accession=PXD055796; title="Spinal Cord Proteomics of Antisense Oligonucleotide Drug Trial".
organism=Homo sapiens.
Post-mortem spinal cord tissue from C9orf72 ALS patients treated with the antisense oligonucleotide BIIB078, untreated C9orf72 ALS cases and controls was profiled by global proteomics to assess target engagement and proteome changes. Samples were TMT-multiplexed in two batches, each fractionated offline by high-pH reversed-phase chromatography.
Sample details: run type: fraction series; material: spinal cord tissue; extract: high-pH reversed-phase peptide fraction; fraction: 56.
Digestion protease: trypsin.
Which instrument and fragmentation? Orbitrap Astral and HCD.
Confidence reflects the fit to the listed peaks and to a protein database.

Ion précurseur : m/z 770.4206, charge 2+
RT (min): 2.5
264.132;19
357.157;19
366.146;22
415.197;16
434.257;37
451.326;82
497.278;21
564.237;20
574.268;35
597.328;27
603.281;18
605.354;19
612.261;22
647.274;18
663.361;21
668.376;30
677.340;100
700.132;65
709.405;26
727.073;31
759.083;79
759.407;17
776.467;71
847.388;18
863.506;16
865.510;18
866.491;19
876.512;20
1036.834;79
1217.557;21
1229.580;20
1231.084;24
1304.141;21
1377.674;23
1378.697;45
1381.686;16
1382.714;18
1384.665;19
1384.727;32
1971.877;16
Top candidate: [+304.2071]-EQDSPPMK[+304.2071]
Confidence: good, 95%
Monoisotopic mass: 1538.8260 Da | Explained intensity: 25% | Protein match: Reticulon-1 (RTN1, Q16799) | Organism: Homo sapiens | Residues the ladder does not order: Q2-D3, P5-M7
Fragment assignments:
451.33	y1
776.47	y4
863.51	y5
434.26	b1
677.34	b3